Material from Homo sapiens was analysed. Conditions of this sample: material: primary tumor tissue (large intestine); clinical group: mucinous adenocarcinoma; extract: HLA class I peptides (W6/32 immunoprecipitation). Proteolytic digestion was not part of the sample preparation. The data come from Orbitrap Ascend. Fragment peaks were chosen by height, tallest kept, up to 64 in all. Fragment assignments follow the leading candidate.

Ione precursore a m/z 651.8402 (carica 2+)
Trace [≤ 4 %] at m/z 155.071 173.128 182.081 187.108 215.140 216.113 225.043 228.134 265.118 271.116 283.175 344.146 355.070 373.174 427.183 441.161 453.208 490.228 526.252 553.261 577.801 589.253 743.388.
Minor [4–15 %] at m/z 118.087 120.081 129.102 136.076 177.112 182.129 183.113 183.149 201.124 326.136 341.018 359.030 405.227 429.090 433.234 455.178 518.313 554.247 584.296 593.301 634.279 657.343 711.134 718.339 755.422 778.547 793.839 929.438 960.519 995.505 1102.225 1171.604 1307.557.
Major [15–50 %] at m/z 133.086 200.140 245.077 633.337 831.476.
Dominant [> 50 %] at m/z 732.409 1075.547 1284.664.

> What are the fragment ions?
{"118.09": "y(1)", "405.23": "y(3)", "518.31": "y(4)", "633.34": "y(5)", "732.41": "y(6)", "831.48": "y(7)", "960.52": "y(8)", "1075.55": "y(9)", "228.13": "b(2)", "593.30": "b(10)++", "326.14": "b(3)-NH3", "455.18": "b(4)-NH3", "553.26": "b(5)-H2O", "554.25": "b(5)-NH3", "584.30": "b(10)-H2O++", "200.14": "a(2)", "344.15": "internal VDE"}

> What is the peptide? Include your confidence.
QVDEVVDIMRV - 99%

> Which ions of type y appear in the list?
y1, y3, y4, y5, y6, y7, y8 and y9.

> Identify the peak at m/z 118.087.
The m/z 118.087 peak is y(1), meaning the last residue (V), charge 1+.